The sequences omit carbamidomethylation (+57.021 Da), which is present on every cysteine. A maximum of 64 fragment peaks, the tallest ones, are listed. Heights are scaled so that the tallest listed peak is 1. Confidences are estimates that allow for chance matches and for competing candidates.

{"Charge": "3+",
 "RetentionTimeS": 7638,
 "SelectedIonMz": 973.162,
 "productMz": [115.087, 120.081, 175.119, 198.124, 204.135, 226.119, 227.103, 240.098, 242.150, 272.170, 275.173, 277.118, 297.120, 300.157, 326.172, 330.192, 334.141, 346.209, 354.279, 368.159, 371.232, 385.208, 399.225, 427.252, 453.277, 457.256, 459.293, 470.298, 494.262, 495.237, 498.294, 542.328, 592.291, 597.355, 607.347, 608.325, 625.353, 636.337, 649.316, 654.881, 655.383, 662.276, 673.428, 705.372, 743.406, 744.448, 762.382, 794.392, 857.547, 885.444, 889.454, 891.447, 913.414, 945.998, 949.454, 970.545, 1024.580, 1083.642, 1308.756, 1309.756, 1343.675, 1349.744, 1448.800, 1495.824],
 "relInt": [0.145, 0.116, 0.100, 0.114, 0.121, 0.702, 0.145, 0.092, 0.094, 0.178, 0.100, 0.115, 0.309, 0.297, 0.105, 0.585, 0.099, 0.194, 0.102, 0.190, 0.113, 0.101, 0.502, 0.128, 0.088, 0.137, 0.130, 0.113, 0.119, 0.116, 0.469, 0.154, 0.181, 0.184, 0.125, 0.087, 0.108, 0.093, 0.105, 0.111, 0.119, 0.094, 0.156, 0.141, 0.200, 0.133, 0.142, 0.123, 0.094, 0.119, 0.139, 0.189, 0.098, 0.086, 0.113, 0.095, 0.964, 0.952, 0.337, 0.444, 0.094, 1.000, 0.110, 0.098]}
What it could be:
#1 EQGAFEGPPPWNIGEPQPELATLIAAGK (90%)
Calculated mass: 2916.4658 Da
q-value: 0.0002
From protein: 2-heptyl-1-hydroxyquinolin-4(1H)-one methyltransferase (Rv3699, O69667)
Species: Mycobacterium tuberculosis
Precursor neutral mass: 2916.464 Da
Fragment annotation: 120.081 is immonium F; 204.135 is y2; 240.098 is b2-18; 275.173 is y3; 297.120 is b3-18; 334.141 is internal-FEG; 346.209 is y4; 368.159 is b4-18; 459.293 is y5; 495.237 is internal-PPWN; 542.328 is y11^2; 592.291 is internal-PPPWN; 597.355 is y12-18^2; 625.353 is internal-PELATL; 636.337 is internal-PQPELA; 654.881 is y13^2; 655.383 is y13^2 iso1; 662.276 is b6; 673.428 is y7; 705.372 is internal-PPPWNI; 857.547 is y9; 913.414 is b9; 945.998 is y18-17^2; 1083.642 is y11; 1308.756 is y13; 1309.756 is y13 iso1
Apparently also in the isolation window: ADLVVVPLDPALPITEQR, charge 2, m/z 973.55; its peaks: 175.119 is y1; 300.157 is b3; 399.225 is b4; 498.294 is b5; 743.406 is y6; 1024.580 is y9; 1349.744 is y12

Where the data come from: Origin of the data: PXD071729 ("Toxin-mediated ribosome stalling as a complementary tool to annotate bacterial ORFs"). Sample species: Mycobacterium tuberculosis H37Rv. Proteolysis was carried out with trypsin. Tandem mass spectra were obtained on Orbitrap Eclipse.